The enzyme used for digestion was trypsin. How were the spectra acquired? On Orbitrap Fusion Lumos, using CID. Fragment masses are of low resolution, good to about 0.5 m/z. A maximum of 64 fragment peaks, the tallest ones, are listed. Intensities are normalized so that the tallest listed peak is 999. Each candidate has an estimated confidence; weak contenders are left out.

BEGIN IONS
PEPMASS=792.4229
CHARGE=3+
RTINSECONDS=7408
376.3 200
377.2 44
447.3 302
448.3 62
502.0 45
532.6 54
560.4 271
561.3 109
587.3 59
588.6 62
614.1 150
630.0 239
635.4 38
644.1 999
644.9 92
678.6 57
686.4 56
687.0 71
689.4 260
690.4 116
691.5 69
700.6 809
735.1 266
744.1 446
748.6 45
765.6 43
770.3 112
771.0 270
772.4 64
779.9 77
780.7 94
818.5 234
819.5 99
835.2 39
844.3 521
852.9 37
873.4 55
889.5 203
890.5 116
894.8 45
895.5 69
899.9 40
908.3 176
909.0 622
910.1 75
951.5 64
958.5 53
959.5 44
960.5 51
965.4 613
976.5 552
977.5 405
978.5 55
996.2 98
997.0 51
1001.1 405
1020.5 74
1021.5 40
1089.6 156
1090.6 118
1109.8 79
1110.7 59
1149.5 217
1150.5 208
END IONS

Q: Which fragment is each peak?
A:
376.3  y1
447.3  y2
560.4  y3
689.4  y4
818.5  y5
889.5  y6
976.5  y7
1089.6  y8
614.1  y9^2+
587.3  b3
772.4  b5
873.4  b6
1020.5  b7
1149.5  b8
644.1  b9^2+
700.6  b10^2+
744.1  b11^2+
844.3  b13^2+
908.3  b14^2+
965.4  b15^2+
958.5  y7-H2O
770.3  b12-H2O^2+
377.2  y1 M+1
448.3  y2 M+1
561.3  y3 M+1
690.4  y4 M+1
819.5  y5 M+1
890.5  y6 M+1
977.5  y7 M+1
1021.5  b7 M+1
1090.6  y8 M+1

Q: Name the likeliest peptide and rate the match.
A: [TMT6plex]-DLEGQTFEHLSAEELAK[TMT6plex]
Assignment confidence: very strong

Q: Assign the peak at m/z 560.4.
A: The peak at m/z 560.4 comes from y3, that is, the last 3 residues (LAK), charge 1+.

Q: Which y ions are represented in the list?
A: y1, y2, y3, y4, y5, y6, y7, y8 and y9.

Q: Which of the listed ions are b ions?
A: b3, b5, b6, b7, b8, b9, b10, b11, b13, b14 and b15.

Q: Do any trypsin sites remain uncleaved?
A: None were missed.